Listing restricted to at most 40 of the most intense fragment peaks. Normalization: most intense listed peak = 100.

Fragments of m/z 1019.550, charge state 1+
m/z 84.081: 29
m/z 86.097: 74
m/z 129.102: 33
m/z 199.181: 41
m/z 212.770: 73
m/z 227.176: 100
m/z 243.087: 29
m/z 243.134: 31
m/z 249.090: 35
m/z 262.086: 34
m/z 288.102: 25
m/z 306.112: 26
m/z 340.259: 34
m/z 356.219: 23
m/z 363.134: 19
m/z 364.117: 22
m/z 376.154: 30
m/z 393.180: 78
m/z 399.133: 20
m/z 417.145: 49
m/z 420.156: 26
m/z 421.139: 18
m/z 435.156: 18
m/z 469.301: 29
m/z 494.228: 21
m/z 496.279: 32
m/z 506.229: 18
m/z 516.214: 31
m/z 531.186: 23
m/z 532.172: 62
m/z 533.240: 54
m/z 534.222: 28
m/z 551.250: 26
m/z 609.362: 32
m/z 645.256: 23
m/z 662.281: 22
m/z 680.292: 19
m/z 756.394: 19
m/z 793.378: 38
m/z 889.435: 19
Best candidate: ILLEGTM(ox)NL
Reliability: 0.99
PTMs: oxidation on M7
Molecular formula: C44H78N10O15S
Monoisotopic mass: 1018.5369 Da
Explained intensity: 64%
Backbone bonds with an ion: 5 of 8
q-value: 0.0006
Source protein: Mediator of RNA polymerase II transcription subunit 24 (MED24, O75448)
Location: 248-256
Organism: Homo sapiens
Observed mass: 1018.543 Da
Peak assignments: [(86.097, "immonium L/I"), (199.181, "a2"), (227.176, "b2"), (243.134, "internal LE"), (249.090, "internal TM(ox)"), (262.086, "internal M(ox)N"), (288.102, "internal GTM(ox)-H2O"), (306.112, "internal GTM(ox)"), (340.259, "b3"), (356.219, "internal LLE"), (363.134, "internal TM(ox)N"), (393.180, "y3"), (420.156, "internal GTM(ox)N"), (435.156, "internal EGTM(ox)"), (469.301, "b4"), (494.228, "y4"), (533.240, "y5-H2O"), (534.222, "y5-NH3"), (551.250, "y5"), (609.362, "b6-H2O"), (662.281, "y6-H2O"), (680.292, "y6"), (756.394, "b7-H2O"), (793.378, "y7"), (889.435, "y8-NH3")]

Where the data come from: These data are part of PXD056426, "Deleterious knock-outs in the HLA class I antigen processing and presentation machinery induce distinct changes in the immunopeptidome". Organism of origin: Homo sapiens. The sample: strain: HAP1; material: cultured cells; extract: HLA class I immunopeptides (W6/32 immunoprecipitation). The peptides were analyzed without enzymatic digestion. Acquisition: HCD on Q Exactive HF.